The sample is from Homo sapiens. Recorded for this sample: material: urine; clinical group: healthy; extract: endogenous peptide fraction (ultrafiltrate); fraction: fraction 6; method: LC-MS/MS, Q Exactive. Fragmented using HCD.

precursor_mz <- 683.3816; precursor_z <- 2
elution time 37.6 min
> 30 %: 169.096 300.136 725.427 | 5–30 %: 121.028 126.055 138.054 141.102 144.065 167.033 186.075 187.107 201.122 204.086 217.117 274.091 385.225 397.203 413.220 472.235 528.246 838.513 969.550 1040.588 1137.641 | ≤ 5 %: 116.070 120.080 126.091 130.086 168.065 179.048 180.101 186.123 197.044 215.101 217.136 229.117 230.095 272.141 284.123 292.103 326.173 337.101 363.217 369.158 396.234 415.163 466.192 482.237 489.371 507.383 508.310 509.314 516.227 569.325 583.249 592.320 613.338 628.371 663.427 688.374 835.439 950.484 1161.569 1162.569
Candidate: DIPAMLPAARLPT, 0.99
Modified residues: none
Formula: C61H104N16O17S
Precursor error: +0.0 ppm
Intensity explained: 51%
Protein's organism: Homo sapiens
Measured neutral mass: 1364.749 Da
Order taken from the database: D1-I2, A8-L11, P12-T13
Peak annotations:
725.427	y7
300.136	PAM internal
838.513	y8
201.122	a2
969.550	y9
413.220	IPAM internal
528.246	b5
217.117	y2
1137.641	y11
397.203	b4
1040.588	y10
363.217	y7++
396.234	PAAR internal
569.325	y11++
229.117	b2
509.314	PAARL internal
326.173	b3
628.371	y6